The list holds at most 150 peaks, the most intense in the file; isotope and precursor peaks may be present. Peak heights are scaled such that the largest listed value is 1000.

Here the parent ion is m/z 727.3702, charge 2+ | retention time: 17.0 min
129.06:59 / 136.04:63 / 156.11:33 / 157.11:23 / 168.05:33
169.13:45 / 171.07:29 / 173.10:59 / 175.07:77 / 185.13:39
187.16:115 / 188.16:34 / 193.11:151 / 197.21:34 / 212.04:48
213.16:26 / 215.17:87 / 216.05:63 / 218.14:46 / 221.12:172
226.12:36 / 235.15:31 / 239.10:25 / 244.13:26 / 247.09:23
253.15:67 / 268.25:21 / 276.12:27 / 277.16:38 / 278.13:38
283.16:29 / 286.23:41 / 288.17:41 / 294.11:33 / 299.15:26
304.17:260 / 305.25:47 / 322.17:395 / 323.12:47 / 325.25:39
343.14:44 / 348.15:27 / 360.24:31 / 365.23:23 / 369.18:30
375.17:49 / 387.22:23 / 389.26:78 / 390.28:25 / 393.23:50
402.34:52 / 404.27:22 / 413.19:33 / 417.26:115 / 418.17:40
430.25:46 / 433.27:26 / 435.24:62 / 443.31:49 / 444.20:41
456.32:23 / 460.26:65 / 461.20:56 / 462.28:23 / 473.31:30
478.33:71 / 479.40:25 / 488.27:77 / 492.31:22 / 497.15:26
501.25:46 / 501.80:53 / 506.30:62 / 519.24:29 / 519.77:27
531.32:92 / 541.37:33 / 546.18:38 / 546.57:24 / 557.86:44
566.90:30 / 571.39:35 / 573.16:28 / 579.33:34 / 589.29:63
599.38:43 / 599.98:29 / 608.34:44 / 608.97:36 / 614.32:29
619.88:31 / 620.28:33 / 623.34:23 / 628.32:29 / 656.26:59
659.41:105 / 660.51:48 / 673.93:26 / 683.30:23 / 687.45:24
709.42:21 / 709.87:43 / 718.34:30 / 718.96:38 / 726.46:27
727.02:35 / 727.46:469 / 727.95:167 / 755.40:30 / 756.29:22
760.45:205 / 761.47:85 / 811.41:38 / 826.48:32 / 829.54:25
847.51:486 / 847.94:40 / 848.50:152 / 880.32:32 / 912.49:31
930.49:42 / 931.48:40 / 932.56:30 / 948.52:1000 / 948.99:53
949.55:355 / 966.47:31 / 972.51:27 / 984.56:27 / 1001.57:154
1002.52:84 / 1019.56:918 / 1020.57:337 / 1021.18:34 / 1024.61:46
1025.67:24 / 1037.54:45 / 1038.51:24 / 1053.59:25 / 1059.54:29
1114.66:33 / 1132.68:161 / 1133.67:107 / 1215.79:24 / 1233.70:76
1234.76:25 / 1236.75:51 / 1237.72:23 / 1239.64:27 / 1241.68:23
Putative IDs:
1. GYTLATSTQENLR (confidence 99%)
Modifications: none
Molecular formula: C61H100N18O23
Monoisotopic mass: 1452.7209 Da
Error: +3.4 ppm
Backbone bonds with an ion: 11 of 12
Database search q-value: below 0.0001
Source protein: Histidine kinase (Nmar_0556, A9A239)
Taxon: Nitrosopumilus maritimus
Precursor neutral mass: 1452.726 Da
Residues the ladder does not order: G1-Y2
What each peak is: y8+ at 948.52 | y9+ at 1019.56 | y7+ at 847.51 | b3+ at 322.17 | y9+ 13C at 1020.57 | b3-H2O+ at 304.17 | y6+ at 760.45 | b2+ at 221.12 | y10+ at 1132.68 | y9-H2O+ at 1001.57 | a2+ at 193.11 | b4-H2O+ at 417.26 | y10+ 13C at 1133.67 | y5+ at 659.41 | y4+ at 531.32 | y6+ 13C at 761.47 | y1+ at 175.07 | b5-H2O+ at 488.27 | y11+ at 1233.70 | a5+ at 478.33 | b6-H2O+ at 589.29 | imm Y at 136.04 | b4+ at 435.24 | b5+ at 506.30 | y3+ at 402.34 | y5+ 13C at 660.51 | y8-H2O+ at 930.49 | y2+ at 288.17 | b4-H2O+ 13C at 418.17 | y10-H2O+ at 1114.66 | y11+ 13C at 1234.76

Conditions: Taxon: Nitrosopumilus maritimus SCM1. Experimental condition: strain: SCM1; material: whole cells; medium: trace metal clean medium with 1 mM ammonia. Proteins were digested with trypsin. Data acquired on Orbitrap Fusion. Fragment m/z values are accurate only to about 0.5.